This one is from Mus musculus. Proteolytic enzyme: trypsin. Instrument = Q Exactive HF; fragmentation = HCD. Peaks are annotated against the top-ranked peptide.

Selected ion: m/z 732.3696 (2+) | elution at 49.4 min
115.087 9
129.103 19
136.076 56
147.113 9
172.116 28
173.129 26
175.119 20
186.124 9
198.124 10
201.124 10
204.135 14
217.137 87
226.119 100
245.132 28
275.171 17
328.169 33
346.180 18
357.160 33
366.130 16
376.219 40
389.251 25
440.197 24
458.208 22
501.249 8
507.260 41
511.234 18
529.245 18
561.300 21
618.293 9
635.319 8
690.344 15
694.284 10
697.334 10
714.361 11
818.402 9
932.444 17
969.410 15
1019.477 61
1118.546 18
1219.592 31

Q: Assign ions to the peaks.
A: 175.119 y1 +R; 389.251 y3 +TI; 561.300 y5 +GD; 690.344 y6 +E; 818.402 y7 +Q; 932.444 y8 +N; 1019.477 y9 +S; 1118.546 y10 +V; 1219.592 y11 +T; 245.132 b2 +MI; 346.180 b3 +T; 458.208 y8-NH3(2+); 328.169 b3-H2O; 217.137 a2; 173.129 int(TV-CO); 201.124 int(TV)

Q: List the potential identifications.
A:
1. MITVSNQEGDTIR (confidence 90%)

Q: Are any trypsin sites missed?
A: No site was missed.